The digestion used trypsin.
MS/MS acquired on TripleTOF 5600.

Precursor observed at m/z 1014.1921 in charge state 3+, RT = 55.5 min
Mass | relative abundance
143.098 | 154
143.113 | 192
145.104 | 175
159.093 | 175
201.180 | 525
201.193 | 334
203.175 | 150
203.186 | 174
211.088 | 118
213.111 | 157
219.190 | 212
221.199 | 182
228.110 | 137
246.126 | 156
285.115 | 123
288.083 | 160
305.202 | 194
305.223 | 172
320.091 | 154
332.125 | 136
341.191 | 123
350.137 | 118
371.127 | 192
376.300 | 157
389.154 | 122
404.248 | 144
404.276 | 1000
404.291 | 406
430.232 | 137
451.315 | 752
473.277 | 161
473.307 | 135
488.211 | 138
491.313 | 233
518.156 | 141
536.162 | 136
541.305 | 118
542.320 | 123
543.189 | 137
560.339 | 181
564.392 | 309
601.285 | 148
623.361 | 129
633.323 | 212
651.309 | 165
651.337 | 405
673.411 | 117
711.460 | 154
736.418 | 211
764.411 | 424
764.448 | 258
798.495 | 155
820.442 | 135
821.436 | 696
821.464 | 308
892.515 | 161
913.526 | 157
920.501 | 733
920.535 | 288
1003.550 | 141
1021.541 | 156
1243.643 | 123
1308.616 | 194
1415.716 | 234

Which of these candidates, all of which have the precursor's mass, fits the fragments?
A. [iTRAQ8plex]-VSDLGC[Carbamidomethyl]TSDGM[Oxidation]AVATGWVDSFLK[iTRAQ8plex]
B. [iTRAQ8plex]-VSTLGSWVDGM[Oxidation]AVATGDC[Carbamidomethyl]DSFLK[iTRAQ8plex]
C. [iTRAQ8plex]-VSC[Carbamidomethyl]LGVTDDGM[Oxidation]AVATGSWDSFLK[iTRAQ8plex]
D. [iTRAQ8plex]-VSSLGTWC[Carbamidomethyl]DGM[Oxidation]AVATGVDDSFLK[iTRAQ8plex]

Candidate C.

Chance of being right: 99%
Identified fragments: 451.315 y1, 564.392 y2, 711.460 y3, 798.495 y4, 913.526 y5, 1243.643 y8, 1415.716 y10, 404.276 b1, 491.313 b2, 651.337 b3, 764.411 b4, 821.436 b5, 920.501 b6, 1021.541 b7, 1308.616 b10, 541.305 y6-H2O²⁺, 473.307 b2-H2O, 633.323 b3-H2O, 1003.550 b7-H2O, 736.418 a4, 892.515 a6, 159.093 imm W